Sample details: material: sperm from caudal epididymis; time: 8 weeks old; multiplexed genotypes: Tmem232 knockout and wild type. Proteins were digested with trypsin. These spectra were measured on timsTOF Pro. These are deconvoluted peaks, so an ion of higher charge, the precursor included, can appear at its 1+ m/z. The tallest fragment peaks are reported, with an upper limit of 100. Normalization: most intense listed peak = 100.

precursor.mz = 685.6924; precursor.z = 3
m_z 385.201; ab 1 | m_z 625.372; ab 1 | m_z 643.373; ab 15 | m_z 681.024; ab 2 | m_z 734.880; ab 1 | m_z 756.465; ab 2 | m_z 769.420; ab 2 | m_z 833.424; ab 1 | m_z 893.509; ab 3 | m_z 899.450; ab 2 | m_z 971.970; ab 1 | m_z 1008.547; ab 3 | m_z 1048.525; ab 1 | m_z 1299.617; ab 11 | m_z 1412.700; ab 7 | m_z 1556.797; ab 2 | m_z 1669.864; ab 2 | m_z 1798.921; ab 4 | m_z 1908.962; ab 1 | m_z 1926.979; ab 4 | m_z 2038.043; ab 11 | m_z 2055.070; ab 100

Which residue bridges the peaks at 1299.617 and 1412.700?
gap=113.083; residue=leucine or isoleucine (L/I); residue mass=113.084

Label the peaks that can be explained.
625.372: y7-H2O, 643.373: y7, 756.465: y8, 769.420: b7, 833.424: b15++, 893.509: y9, 1008.547: y10, 1299.617: b11, 1412.700: b12, 1556.797: y15, 1669.864: y16, 1908.962: b18, 1926.979: y18, 2055.070: parent

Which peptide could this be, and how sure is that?
KEQLAQAMFDHIPVGVGSK (prob. 99%)

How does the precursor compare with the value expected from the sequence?
Compared with the calculated m/z (685.6946), the error amounts to -3.2 ppm.

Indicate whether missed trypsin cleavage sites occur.
1, after K1.